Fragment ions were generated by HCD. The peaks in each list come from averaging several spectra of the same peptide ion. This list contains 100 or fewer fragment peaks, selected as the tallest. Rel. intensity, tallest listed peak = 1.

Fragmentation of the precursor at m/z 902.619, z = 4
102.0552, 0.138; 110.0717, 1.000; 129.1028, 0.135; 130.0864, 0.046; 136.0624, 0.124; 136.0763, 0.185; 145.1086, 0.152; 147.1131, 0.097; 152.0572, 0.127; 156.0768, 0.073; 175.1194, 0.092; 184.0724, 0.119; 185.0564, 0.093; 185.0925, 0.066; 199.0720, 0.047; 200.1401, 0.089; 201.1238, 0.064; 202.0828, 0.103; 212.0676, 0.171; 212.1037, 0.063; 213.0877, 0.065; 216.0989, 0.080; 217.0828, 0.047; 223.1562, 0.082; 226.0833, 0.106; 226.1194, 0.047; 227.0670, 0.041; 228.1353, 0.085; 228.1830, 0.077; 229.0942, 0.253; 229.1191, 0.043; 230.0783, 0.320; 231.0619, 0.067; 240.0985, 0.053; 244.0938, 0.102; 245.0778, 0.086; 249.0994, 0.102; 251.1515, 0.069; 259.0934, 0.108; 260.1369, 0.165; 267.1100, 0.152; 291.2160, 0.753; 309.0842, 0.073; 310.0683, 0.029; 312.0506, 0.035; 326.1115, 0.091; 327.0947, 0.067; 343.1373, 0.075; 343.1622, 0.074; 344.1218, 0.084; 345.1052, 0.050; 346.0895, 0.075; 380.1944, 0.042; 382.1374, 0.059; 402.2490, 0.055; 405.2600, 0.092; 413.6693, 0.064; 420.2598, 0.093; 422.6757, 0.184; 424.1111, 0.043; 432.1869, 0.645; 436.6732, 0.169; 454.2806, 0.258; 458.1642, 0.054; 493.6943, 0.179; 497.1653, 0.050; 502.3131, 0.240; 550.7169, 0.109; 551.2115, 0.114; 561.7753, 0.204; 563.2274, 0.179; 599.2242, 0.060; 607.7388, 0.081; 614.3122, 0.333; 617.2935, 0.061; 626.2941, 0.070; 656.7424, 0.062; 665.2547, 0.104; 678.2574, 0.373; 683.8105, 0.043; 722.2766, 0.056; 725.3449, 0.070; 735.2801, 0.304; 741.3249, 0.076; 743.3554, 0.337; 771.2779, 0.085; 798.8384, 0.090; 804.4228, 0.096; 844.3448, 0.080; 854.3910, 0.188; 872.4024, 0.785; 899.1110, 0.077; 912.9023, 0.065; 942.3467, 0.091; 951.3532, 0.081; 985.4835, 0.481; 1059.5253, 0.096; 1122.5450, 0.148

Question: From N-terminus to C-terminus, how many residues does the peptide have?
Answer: Residues: 28.

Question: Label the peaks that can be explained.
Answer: 291.2160 = y1 +K[+144.1021] | 454.2806 = y2 +Y | 614.3122 = y3 +C[+57.0215] | 743.3554 = y4 +E | 872.4024 = y5 +E | 985.4835 = y6 +I | 1122.5450 = y7 +H | 561.7753 = y7^2+ | 626.2941 = y8^2+ +E | 683.8105 = y9^2+ +D | 741.3249 = y10^2+ +D | 798.8384 = y11^2+ +D | 260.1369 = b1 +[+144.1021]-D | 432.1869 = b3 +GD | 563.2274 = b4 +M | 725.3449 = y4-H2O | 854.3910 = y5-H2O | 617.2935 = y8-H2O^2+ | 200.1401 = NI-CO internal | 201.1238 = ID-CO internal | 202.0828 = ND-CO internal | 217.0828 = DE-CO internal | 223.1562 = HI-CO internal | 227.0670 = DE-H2O internal | 228.1353 = NI internal | 229.0942 = NN internal | 229.1191 = ID internal | 230.0783 = ND internal | 231.0619 = DD internal | 245.0778 = DE internal | 249.0994 = EH-H2O internal | 251.1515 = HI internal | 259.0934 = EE internal | 267.1100 = EH internal | 343.1373 = NNN internal | 343.1622 = NID internal | 344.1218 = NND internal | 346.0895 = DDD internal | 380.1944 = EHI internal | 382.1374 = DEH internal | 458.1642 = NNND internal | 497.1653 = DDEH internal | 102.0552 = imm. E | 110.0717 = imm. H | 136.0763 = imm. Y | 145.1086 = whole tag

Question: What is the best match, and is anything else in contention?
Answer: {"[+144.1021]-DGDMNGHNNNNNDNNNIDDDEHIEEC[+57.0215]YK[+144.1021]": 0.99}

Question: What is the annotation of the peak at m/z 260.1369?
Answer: The ion observed at m/z 260.1369 is b1. It represents the first residue (D), charge 1+.

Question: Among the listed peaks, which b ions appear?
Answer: b1, b3 and b4.

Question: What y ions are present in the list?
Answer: y1, y2, y3, y4, y5, y6, y7, y8, y9, y10 and y11.